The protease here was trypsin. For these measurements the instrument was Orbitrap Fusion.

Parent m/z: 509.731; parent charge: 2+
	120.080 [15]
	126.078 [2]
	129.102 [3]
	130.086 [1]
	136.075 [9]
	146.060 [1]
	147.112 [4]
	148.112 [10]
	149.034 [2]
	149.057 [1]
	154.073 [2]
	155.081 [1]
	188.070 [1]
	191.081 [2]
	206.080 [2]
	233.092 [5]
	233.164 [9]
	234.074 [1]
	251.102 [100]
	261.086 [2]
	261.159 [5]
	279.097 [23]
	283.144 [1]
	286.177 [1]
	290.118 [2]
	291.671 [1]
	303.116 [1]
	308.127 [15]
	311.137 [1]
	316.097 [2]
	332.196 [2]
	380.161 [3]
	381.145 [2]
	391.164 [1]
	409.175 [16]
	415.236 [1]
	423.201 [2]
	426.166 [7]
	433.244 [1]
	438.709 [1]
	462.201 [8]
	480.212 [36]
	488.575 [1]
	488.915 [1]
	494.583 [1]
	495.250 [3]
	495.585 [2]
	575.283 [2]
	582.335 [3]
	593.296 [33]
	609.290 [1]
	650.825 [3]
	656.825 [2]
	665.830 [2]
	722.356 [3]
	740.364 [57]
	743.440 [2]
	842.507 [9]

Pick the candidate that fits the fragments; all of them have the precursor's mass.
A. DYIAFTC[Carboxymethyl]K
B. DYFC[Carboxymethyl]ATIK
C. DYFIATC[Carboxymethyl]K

C = DYFIATC[Carboxymethyl]K.

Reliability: confident, 99%
Peak annotations: 120.080 [F immonium]; 129.102 [y1-H2O]; 130.086 [y1-NH3]; 136.075 [Y immonium]; 147.112 [y1]; 233.164 [internal FI-CO]; 251.102 [a2]; 261.086 [b2-H2O]; 261.159 [internal FI]; 279.097 [b2]; 283.144 [internal YF-CO]; 286.177 [internal IAT]; 290.118 [y2-H2O]; 308.127 [y2]; 311.137 [internal YF]; 332.196 [internal FIA]; 391.164 [y3-H2O]; 409.175 [y3]; 426.166 [b3]; 433.244 [internal FIAT]; 462.201 [y4-H2O]; 480.212 [y4]; 575.283 [y5-H2O]; 593.296 [y5]; 722.356 [y6-H2O]; 740.364 [y6]